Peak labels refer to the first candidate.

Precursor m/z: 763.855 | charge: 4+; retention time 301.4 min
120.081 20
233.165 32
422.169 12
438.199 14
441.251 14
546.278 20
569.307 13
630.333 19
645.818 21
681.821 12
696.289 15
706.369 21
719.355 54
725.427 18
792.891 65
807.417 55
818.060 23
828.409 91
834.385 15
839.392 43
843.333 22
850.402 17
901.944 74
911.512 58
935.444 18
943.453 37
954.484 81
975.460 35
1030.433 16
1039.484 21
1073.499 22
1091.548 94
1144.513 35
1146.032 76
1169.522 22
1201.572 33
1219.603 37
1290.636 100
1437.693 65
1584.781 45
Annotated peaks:
| m/z | ion |
|---|---|
| 441.251 | y3 +FFK |
| 569.307 | y4 +Q |
| 706.369 | y5 +H |
| 807.417 | y6 +T |
| 954.484 | y7 +F |
| 1091.548 | y8 +H |
| 546.278 | y8²⁺ |
| 1219.603 | y9 +Q |
| 1290.636 | y10 +A |
| 645.818 | y10²⁺ |
| 1437.693 | y11 +F |
| 719.355 | y11²⁺ |
| 1584.781 | y12 +F |
| 792.891 | y12²⁺ |
| 828.409 | y13²⁺ +A |
| 901.944 | y14²⁺ +F |
| 975.460 | y15²⁺ +M[Oxidation] |
| 1169.522 | y19-NH3²⁺ |
| 1039.484 | b10-CH4SO |
| 233.165 | a2 |
| 438.199 | int(PDPQ) |
| 120.081 | F immonium |
Top hit: FIPDPQGSNM[Oxidation]M[Oxidation]FAFFAQHFTHQFFK (0.99)
Modified residues: oxidation on M10 and oxidation on M11
Formula: C145H194N34O36S2
Matched intensity: 67%
Species: Homo sapiens
Neutral mass: 3051.391 Da
Order not shown by the fragments: F1-M10, F23-K25

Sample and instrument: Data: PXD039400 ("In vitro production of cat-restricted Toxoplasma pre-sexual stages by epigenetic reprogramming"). Species in the dataset: Homo sapiens and Toxoplasma gondii RH. Experimental condition: strain: RH AP2XII-1 mAID / AP2XI-2 mAID; material: infected human foreskin fibroblast cells; genotype: AP2XII-1 and AP2XI-2 conditional double knockdown (auxin-inducible degron); treatment: indole-3-acetic acid (AP2 depletion); time: 48 h; medium: DMEM with 10% fetal bovine serum. Digestion enzyme: trypsin. The instrument was Q Exactive HF.